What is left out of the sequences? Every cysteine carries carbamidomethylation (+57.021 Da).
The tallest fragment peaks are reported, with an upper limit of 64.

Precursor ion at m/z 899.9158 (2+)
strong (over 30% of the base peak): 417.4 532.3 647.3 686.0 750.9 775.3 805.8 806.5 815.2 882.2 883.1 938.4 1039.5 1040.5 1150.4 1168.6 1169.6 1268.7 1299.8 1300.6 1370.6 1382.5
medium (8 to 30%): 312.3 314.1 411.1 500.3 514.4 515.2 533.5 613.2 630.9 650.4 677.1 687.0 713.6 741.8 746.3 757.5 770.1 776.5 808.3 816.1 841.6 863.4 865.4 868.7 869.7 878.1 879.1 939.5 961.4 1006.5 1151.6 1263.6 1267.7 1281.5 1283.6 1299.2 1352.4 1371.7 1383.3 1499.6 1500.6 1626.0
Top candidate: AVEEAMETYKDDIER [0.99]
Precursor mass error: +4.4 ppm
Intensity explained: 58%
From protein: Eukaryotic translation initiation factor 3 subunit 8, putative (Tb10.6k15.2220, Q38AD5)
Residues: 140-154
Species: Trypanosoma brucei
Precursor neutral mass: 1797.817 Da
Peaks accounted for: 417.4 y3, 532.3 y4, 647.3 y5, 775.3 y6, 938.4 y7, 1039.5 y8, 1168.6 y9, 1299.8 y10, 650.4 y10(2+), 1370.6 y11, 686.0 y11(2+), 1499.6 y12, 815.2 y13(2+), 500.3 b5, 1267.7 b11, 1382.5 b12, 1281.5 y10-H2O, 411.1 b4-H2O, 613.2 b6-H2O, 1006.5 b9-H2O, 533.5 y4 isotope, 776.5 y6 isotope, 939.5 y7 isotope, 1040.5 y8 isotope, 1169.6 y9 isotope, 1371.7 y11 isotope

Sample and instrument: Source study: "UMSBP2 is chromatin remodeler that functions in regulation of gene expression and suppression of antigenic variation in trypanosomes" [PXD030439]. The sample was prepared from Trypanosoma brucei. Sample conditions: material: cell lysate; treatment: affinity pull-down with TbUMSBP2 bait; extract: high-salt eluate, SDS-PAGE gel band, tryptic digest. Digestion of the proteins employed trypsin. Spectra from LTQ Orbitrap, fragmentation method CID. Fragments were measured at unit resolution, so match them within 0.5 m/z.